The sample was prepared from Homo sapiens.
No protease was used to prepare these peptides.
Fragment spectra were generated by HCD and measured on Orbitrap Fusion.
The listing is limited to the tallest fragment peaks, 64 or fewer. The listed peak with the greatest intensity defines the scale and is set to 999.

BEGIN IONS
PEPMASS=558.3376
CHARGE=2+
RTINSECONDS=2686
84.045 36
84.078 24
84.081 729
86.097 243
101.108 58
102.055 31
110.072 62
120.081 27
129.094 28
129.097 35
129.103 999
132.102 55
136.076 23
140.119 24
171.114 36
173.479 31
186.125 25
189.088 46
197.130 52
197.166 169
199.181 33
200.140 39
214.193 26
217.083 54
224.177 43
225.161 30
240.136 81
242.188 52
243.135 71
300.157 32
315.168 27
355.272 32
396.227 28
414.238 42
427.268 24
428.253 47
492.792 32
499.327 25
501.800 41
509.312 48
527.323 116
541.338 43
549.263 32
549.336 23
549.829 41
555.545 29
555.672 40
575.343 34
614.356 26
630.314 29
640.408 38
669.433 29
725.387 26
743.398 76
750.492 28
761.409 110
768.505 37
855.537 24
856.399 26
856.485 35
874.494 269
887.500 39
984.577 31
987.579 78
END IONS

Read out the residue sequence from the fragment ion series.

For the precursor at m/z 558.3376 in charge state 2+, the neutral mass is 1114.661 Da.

y ladder (C-terminus first), start = water + proton (19.018):
y1 132.102: +113.084 = L/I
y 575.343: +443.241 = a gap that this step does not resolve
y 761.409: +186.066 = a gap consistent with W, or A + D, or E + G
y 874.494: +113.085 = L/I
y 987.579: +113.085 = L/I
Step from the final y ion to the whole peptide (MH+): 128.09 = K

b series, read from the N-terminus, beginning at a proton (1.007):
b2 242.188: +241.181 = a gap consistent with K + L/I
b3 355.272: +113.084 = L/I
b 541.338: +186.066 = a gap consistent with W, or A + D, or E + G
b 669.433: +128.095 = K
b 768.505: +99.072 = V
b 855.537: +87.032 = S
b 984.577: +129.040 = E
Delta (MH+ - H2O - last b): 113.08 = L/I

Combined: KLL{186.066}KVSEL. These steps give only the mass of each gap. L stands for leucine or isoleucine, which have the same mass.

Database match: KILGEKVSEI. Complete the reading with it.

- GE: calculated 186.064, observed 186.066
The peptide's calculated mass is 1114.660 Da.

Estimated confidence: 99%
Marked peaks: imm E-H2O at 84.045 | imm K-NH3 at 84.081 | imm L/I at 86.097 | a1 at 101.108 | imm E at 102.055 | y1 at 132.102 | a2 at 214.193 | b2-H2O at 224.177 | b2-NH3 at 225.161 | b2 at 242.188 | y2-H2O at 243.135 | internal-LGE at 300.157 | internal-GEK at 315.168 | b3 at 355.272 | internal-GEKV at 414.238 | internal-LGEK at 428.253 | b9++ at 492.792 | b5 at 541.338 | precursor-H2O++ at 549.336 | precursor-NH3++ at 549.829 | y5 at 575.343 | b6 at 669.433 | y7-H2O at 743.398 | b7-H2O at 750.492 | y7 at 761.409 | b7 at 768.505 | b8 at 855.537 | y8-H2O at 856.485 | y8 at 874.494 | b9 at 984.577 | y9 at 987.579